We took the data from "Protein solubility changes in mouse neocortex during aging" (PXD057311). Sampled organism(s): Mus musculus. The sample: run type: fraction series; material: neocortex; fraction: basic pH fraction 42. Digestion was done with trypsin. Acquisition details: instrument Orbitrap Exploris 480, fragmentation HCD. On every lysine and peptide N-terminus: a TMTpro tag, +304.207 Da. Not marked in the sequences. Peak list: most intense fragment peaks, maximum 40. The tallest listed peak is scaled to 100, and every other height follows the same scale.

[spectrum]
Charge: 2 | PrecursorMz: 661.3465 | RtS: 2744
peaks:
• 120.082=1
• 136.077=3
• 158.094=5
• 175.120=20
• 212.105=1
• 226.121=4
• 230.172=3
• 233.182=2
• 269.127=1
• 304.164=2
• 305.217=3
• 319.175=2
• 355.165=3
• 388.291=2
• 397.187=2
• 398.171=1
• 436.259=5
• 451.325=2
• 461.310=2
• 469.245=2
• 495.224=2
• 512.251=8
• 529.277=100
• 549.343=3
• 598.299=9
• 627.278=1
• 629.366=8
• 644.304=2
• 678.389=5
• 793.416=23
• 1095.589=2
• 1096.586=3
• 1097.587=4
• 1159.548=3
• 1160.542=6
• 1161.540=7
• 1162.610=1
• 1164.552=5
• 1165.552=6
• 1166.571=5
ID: MLEDPQER (99%)
Modified residues: only the fixed ones
Calculated monoisotopic mass: 1320.6668 Da
Mass error: +8.8 ppm
Backbone bonds with an ion: 6 of 7
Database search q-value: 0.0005
Protein match: Probable ATP-dependent RNA helicase DDX23 (Ddx23, D3Z0M9)
Protein positions: 204-211
Protein's organism: Mus musculus
Observed mass: 1320.678 Da
Residues the ladder does not order: P5-Q6
Annotation: 158.094 -> y1-NH3, 175.120 -> y1, 226.121 -> internal PQ, 304.164 -> y2, 305.217 -> whole tag, 355.165 -> internal PQE, 436.259 -> b1, 512.251 -> y4-NH3, 529.277 -> y4, 549.343 -> b2, 627.278 -> y5-NH3, 644.304 -> y5, 678.389 -> b3, 793.416 -> b4